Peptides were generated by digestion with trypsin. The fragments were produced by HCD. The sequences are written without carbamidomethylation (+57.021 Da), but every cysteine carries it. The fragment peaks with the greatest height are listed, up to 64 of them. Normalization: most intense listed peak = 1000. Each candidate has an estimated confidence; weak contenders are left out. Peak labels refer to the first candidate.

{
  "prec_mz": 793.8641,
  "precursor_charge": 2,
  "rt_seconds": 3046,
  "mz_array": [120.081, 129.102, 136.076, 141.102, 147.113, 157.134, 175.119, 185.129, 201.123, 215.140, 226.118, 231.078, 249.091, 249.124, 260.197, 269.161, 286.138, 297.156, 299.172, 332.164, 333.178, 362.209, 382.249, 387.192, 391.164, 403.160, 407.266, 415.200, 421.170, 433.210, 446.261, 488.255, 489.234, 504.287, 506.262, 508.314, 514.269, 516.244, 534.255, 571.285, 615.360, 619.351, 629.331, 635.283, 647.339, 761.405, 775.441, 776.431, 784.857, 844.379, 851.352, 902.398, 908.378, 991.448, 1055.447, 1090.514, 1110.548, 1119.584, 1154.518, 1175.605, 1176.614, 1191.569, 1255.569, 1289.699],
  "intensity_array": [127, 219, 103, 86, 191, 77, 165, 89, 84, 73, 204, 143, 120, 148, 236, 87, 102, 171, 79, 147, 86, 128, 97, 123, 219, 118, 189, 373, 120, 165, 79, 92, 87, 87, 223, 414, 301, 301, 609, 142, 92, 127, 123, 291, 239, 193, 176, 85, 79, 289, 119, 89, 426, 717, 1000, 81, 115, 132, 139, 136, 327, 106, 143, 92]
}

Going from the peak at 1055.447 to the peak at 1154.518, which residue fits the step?
The peaks are 99.071 apart, matching valine (V) with residue mass 99.068.

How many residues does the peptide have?
The peptide has 14 residues.

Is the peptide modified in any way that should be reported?
Yes: oxidation on M3 and oxidation on M12.

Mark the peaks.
[(175.119, "y1"), (635.283, "y5"), (851.352, "y7"), (908.378, "y8"), (1055.447, "y9"), (1154.518, "y10"), (1255.569, "y11"), (185.129, "b2"), (332.164, "b3"), (433.210, "b4"), (571.285, "y5-CH4SO"), (844.379, "y8-CH4SO"), (991.448, "y9-CH4SO"), (1090.514, "y10-CH4SO"), (1191.569, "y11-CH4SO"), (415.200, "b4-H2O"), (514.269, "b5-H2O"), (157.134, "a2"), (784.857, "parent-H2O++"), (421.170, "int FGSE"), (120.081, "imm. F")]

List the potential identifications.
ALM[+15.9949]TVFGSEPDM[+15.9949]TR
Assignment confidence: 0.99

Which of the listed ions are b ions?
b2, b3 and b4.

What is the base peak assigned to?
That's y9 at m/z 1055.447, in other words the last 9 residues (FGSEPDMTR), charge 1+.

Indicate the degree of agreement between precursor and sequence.
From the calculated m/z, 793.8631, an error of +1.3 ppm follows.

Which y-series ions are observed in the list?
y1, y5, y7, y8, y9, y10 and y11.